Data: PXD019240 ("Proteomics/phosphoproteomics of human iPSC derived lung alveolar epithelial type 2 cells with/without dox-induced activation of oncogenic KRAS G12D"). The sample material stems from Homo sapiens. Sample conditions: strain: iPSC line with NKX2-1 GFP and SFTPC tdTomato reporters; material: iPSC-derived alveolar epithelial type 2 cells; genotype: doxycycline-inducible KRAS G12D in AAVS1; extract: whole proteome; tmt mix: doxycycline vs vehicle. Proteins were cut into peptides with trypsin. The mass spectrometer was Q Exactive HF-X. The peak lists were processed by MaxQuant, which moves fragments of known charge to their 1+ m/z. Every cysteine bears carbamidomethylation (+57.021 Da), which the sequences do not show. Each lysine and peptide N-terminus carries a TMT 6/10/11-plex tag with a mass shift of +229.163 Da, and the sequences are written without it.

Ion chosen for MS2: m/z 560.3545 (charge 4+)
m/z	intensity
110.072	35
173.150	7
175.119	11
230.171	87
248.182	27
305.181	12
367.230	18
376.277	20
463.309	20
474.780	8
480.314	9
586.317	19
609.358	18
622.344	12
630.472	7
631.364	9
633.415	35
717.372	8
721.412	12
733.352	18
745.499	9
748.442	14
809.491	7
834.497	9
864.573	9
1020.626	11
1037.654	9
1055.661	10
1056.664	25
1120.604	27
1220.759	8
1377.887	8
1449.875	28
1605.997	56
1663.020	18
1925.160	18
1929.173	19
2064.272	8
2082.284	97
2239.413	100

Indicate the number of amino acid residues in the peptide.
12 amino acid residues.

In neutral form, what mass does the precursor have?
It is 2237.389 Da, since (m/z − 1.00728) × 4 gives that value.

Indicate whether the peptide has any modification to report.
Yep: deamidation on N8.

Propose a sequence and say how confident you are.
KASFQKLN[Deamidated]GISK
Probability: 0.99

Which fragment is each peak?
230.171 -> whole tag | 1605.997 -> b8 | 633.415 -> y4 | 463.309 -> y2 | 376.277 -> y1 | 1663.020 -> b9 | 748.442 -> y5 | 1020.626 -> b5 | 745.499 -> b3 | 1377.887 -> b6 | 630.472 -> a2

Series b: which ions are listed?
b3, b5, b6, b8 and b9.